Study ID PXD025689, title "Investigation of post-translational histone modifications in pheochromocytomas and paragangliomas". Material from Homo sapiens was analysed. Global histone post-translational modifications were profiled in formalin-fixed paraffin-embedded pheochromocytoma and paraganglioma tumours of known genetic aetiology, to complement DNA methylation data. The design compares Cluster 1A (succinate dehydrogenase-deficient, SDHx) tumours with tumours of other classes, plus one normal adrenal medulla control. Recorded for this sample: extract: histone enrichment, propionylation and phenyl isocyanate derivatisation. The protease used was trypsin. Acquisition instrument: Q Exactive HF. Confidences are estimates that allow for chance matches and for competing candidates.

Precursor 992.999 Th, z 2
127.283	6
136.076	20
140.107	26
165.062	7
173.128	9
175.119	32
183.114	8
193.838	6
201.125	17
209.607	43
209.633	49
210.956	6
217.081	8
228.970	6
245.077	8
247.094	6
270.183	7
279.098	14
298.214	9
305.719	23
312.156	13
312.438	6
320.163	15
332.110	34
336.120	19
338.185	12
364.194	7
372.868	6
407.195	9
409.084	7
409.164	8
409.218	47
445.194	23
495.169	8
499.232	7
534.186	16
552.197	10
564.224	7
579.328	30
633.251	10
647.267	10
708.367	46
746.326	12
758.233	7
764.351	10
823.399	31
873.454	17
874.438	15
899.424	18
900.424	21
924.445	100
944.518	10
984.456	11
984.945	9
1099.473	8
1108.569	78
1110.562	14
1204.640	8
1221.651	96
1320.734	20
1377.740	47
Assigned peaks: y1 (175.119), y2 (338.185), y3 (409.218), y5 (579.328), y6 (708.367), y7 (823.399), y8 (924.445), y9 (1108.569), y10 (1221.651), y11 (1320.734), y12 (1377.740), b2 (201.125), b4 (445.194), b7 (764.351), y10-NH3 (1204.640), b2-H2O (183.114), b3-H2O (312.156), b6-H2O (647.267), a2 (173.128), internal-SE (217.081), internal-ED (245.077), internal-GVL (270.183), internal-DY (279.098), internal-LK[Propionyl] (298.214), internal-YGV (320.163), internal-SED (332.110), internal-DYG (336.120), Imm-Y (136.076)
Putative peptide: LSEDYGVLK[Propionyl]TDEGIAYR [0.90]
Molecular formula: C88H137N21O31 | Calculated monoisotopic mass: 1983.9789 Da | Intensity explained: 65% | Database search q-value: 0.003 | Protein: Peroxiredoxin-2 (PRDX2, P32119) | Taxon: Homo sapiens